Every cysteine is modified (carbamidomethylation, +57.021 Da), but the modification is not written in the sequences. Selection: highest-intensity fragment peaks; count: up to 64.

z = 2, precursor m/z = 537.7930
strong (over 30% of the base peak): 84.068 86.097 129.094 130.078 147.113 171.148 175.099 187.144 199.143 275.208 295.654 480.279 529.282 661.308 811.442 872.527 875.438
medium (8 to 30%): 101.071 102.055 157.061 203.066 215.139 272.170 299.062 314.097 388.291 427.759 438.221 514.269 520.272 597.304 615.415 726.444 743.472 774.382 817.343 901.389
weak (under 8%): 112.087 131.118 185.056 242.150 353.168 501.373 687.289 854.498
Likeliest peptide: DSLENQLKK (prob. 50%); DSELNQLKK (prob. 30%); VVTIM(ox)QNPR selected as M+1 (prob. 10%)
Measured neutral mass: 1073.571 Da
Peak identities, taking the likeliest candidate:
  86.097 imm(L/I)
  101.071 imm(Q)
  102.055 imm(E)
  147.113 y1
  185.056 b2-18
  203.066 b2
  275.208 y2
  388.291 y3
  427.759 y7-18(2+)
  480.279 y8(2+)
  529.282 precursor-17(2+)
  687.289 b6
  854.498 y7-18
  872.527 y7

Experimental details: The sample material stems from Xenopus laevis. Proteolysis was carried out with trypsin. The peptides were measured on Q Exactive.